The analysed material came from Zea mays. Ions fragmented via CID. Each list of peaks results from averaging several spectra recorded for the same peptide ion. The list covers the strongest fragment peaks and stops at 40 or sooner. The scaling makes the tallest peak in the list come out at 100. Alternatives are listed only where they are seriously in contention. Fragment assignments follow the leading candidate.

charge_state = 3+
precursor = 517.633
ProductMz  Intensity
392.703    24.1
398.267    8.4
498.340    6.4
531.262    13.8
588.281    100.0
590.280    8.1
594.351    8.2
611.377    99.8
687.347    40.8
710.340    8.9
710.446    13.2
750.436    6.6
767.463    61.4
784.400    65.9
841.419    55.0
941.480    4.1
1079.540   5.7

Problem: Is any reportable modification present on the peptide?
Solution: Yes. The peptide carries the following: carbamidomethylation on C12.

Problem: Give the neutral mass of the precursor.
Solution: Mass (neutral) 1549.877 Da, computed as (m/z − 1.00728) × 3.

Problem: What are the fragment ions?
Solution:
- 392.703: y7++
- 398.267: b4+
- 531.262: y4+
- 588.281: y5+
- 594.351: b6-NH3+
- 611.377: b6+
- 687.347: y6+
- 710.446: b7+
- 750.436: b8-NH3+
- 767.463: b8+
- 784.400: y7+
- 841.419: y8+

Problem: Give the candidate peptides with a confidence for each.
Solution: {"KVGIVNVGPVGC(cam)VPR": "confident"}

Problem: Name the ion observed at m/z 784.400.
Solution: It is y7+ at m/z 784.400: the last 7 residues (PVGCVPR), charge 1+.